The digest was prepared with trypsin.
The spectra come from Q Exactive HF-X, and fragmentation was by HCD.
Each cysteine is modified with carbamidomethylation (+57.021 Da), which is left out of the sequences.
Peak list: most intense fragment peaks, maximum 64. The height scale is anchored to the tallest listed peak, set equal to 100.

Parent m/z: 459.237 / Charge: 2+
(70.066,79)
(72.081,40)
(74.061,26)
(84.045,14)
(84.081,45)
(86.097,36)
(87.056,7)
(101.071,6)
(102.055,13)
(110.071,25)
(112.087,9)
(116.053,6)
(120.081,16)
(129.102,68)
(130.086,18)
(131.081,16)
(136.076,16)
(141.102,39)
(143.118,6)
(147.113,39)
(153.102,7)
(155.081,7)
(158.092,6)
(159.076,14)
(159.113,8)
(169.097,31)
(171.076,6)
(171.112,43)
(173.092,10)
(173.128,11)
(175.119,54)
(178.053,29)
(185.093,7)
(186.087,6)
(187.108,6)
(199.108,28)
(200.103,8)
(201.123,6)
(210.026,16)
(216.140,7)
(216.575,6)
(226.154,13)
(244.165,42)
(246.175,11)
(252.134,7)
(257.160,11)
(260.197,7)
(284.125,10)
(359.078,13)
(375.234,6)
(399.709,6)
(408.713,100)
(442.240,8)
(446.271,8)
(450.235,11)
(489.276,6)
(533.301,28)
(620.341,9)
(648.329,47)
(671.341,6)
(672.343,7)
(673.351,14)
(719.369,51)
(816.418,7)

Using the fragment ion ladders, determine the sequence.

The precursor sits at m/z 459.237 with charge 2+, so the neutral mass is 916.459 Da.

y series, read from the C-terminus, starting from water plus a proton (19.018):
y1 175.119: +156.101 = R
y3 375.234: +200.115 = a gap that may be L/I + S, or T + V (this step gives no order)
y4 446.271: +71.037 = A
y5 533.301: +87.030 = S
y6 648.329: +115.028 = D
y7 719.369: +71.040 = A
y8 816.418: +97.049 = P
Going from the last y ion to the whole peptide (MH+): 101.05 = T

From these steps alone: TPADSA{200.115}R.

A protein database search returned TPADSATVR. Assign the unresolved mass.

Gap 200.115 -> TV (200.116)
The peptide's calculated mass is 916.461 Da.

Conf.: confident
What each peak is: 408.71 y8²⁺ | 70.07 imm(P) | 175.12 y1 | 719.37 y7 | 648.33 y6 | 171.11 a2 | 72.08 imm(V) | 141.10 internal PA-CO | 169.10 internal PA | 533.30 y5 | 199.11 b2 | 74.06 a1 | 131.08 internal SA-CO | 159.08 internal SA | 450.24 precursor-H2O²⁺ | 173.13 internal TV-CO | 257.16 y2-NH3 | 173.09 internal AT | 284.13 internal PAD | 112.09 imm(R-NH3) | 446.27 y4 | 155.08 internal AT-H2O | 816.42 y8 | 252.13 b3-H2O | 158.09 y1-NH3 | 201.12 internal TV | 375.23 y3 | 399.71 y8-H2O²⁺